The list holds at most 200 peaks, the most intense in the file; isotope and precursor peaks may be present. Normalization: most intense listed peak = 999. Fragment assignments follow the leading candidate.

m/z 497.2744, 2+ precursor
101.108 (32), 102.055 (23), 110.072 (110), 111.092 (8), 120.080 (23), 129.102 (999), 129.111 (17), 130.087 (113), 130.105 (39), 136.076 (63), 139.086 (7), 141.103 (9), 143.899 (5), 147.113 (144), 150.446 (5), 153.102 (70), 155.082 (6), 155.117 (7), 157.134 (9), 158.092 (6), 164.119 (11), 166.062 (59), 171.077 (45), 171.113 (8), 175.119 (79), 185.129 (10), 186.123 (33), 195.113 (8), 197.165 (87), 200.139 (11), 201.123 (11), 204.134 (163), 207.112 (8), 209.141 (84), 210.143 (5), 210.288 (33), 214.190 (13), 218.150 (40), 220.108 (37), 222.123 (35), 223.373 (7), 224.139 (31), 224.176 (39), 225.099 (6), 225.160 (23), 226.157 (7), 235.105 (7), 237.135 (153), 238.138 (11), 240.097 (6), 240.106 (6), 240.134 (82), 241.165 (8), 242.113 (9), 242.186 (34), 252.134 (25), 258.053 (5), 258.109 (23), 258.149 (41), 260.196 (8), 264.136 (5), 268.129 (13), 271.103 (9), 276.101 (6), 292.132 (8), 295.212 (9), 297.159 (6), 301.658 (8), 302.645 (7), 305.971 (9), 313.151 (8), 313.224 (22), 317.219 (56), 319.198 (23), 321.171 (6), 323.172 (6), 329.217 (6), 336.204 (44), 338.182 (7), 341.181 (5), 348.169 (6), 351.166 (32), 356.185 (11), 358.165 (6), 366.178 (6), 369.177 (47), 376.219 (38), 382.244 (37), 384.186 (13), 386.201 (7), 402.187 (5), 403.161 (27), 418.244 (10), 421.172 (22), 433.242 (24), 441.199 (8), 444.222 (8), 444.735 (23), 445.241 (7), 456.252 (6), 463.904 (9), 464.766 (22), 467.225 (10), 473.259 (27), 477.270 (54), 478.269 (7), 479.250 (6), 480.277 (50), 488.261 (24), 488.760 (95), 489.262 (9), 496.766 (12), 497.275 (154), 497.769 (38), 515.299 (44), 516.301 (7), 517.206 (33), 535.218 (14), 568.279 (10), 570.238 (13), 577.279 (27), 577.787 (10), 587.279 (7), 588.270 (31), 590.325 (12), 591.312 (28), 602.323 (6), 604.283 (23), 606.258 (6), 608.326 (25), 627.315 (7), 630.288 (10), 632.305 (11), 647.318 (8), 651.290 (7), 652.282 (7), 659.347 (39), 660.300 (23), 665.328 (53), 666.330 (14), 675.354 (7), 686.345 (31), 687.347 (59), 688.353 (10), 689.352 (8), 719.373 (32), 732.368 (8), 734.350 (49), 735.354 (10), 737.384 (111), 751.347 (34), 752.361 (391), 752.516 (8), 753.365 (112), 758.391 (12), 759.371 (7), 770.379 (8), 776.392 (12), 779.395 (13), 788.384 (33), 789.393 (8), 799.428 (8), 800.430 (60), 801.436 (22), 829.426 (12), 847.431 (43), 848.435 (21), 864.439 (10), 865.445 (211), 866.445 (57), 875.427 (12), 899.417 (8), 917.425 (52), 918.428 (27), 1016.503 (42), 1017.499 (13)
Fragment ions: 129.102: y1-H2O, 752.361: y8, 865.445: y9, 497.275: p 2+, 147.113: y1, 130.087: y1-NH3, 753.365: y8 iso1, 488.760: p-NH3 2+, 866.445: y9 iso1, 477.270: y5, 665.328: y7, 734.350: y8-H2O, 847.431: b9, 218.150: y2, 224.176: b2-H2O, 130.105: y1-H2O iso1, 376.219: y4, 242.186: b2, 101.108: a1, 319.198: y3, 225.160: b2-NH3, 848.435: b9 iso1, 666.330: y7 iso1, 214.190: a2, 758.391: b8-H2O, 829.426: b9-H2O, 776.392: b8, 200.139: y2-H2O, 201.123: y2-NH3, 735.354: y8-H2O iso1, 489.262: p-NH3 2+ iso1, 647.318: y7-H2O, 675.354: b7, 478.269: y5 iso1, 338.182: b7 2+, 759.371: b8-NH3, 329.217: b3, 276.101: int. SGM
Peptide matches:
* KLSGMTGTAK (confidence 99%)
Error: +1.8 ppm | Precursor neutral mass: 992.534 Da | Stretches of unproven order: G4-M5

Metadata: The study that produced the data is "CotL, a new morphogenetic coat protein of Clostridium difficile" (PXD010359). Source species: Clostridioides difficile 630. Conditions of this sample: strain: 630; material: spores; extract: total spore proteins, urea 8 M. Protein cleavage by trypsin. How were the spectra acquired? On Q Exactive HF, using HCD.